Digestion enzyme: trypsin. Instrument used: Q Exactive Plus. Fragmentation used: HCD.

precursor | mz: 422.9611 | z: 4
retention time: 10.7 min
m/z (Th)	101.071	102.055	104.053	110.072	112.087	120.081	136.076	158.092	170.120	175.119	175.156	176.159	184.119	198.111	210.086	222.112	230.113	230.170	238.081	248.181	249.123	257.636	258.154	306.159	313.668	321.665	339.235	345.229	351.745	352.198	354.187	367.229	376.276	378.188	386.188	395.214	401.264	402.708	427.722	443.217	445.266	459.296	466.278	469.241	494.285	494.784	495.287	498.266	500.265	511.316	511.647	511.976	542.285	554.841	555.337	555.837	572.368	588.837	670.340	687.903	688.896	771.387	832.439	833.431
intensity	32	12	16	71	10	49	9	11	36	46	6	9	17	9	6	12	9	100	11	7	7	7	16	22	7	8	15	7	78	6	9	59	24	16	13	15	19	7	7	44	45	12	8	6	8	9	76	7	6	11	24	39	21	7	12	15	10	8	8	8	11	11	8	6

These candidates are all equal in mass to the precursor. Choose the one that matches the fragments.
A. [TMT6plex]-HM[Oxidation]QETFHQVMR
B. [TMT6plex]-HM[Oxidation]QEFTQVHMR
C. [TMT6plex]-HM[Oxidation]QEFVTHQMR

B, sequence [TMT6plex]-HM[Oxidation]QEFTQVHMR.

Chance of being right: 99%
Fragment ions:
101.071,Imm-Q
102.055,Imm-E
104.053,Imm-M
110.072,Imm-H
112.087,Imm-R-NH3
120.081,Imm-F
158.092,y1-NH3
175.119,y1
184.119,b1^2
222.112,y3^2
230.170,whole tag
257.636,b2^2
306.159,y2
321.665,b3^2
339.235,a1
367.229,b1
386.188,b4^2
443.217,y3
542.285,y4
670.340,y5
771.387,y6